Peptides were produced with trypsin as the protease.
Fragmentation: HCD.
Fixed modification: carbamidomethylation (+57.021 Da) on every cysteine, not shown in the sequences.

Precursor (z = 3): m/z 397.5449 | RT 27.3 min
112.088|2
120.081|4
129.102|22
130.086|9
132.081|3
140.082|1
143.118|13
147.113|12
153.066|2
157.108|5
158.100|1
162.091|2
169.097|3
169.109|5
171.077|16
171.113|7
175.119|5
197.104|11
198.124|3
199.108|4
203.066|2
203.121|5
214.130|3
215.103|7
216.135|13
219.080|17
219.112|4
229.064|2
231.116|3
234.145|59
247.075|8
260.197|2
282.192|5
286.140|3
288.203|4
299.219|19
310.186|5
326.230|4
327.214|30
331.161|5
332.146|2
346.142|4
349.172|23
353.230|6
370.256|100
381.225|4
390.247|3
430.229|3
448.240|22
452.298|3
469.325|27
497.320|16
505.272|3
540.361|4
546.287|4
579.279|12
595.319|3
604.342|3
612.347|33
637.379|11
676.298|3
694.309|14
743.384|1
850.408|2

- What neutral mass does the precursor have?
  It is 1189.613 Da, since (m/z − 1.00728) × 3 gives that value.

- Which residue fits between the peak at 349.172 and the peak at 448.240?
  The residue matching the gap of 99.068 is valine (V), residue mass 99.068.

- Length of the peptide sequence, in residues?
  Its length is 11 residues.

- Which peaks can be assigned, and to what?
  147.113 (y1), 234.145 (y2), 349.172 (y3), 448.240 (y4), 579.279 (y5), 694.309 (y6), 214.130 (b2), 327.214 (b3), 497.320 (b5), 612.347 (b6), 743.384 (b7), 129.102 (y1-18), 130.086 (y1-17), 216.135 (y2-18), 331.161 (y3-18), 332.146 (y3-17), 430.229 (y4-18), 676.298 (y6-18), 197.104 (b2-17), 310.186 (b3-17), 381.225 (b4-17), 595.319 (b6-17), 299.219 (a3), 469.325 (a5), 143.118 (internal GL-28), 171.113 (internal GL), 203.066 (internal DS), 203.121 (internal MV-28), 215.103 (internal VN(deam)), 219.080 (internal N(deam)M-28), 231.116 (internal MV), 247.075 (internal N(deam)M), 286.140 (internal AVN(deam)), 346.142 (internal VN(deam)M), 112.088 (Imm-R-17)

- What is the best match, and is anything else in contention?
  RGLAVN(deam)MVDSK
ID confidence: almost certain, 99%
Alternative assignments: none

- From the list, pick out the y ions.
  y1, y2, y3, y4, y5 and y6.

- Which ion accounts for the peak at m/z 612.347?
  It is b6 at m/z 612.347: the first 6 residues (RGLAVN), charge 1+.

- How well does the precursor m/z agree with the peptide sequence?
  The calculated m/z is 397.5448, so the error is +0.3 ppm.

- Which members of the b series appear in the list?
  b2, b3, b5, b6 and b7.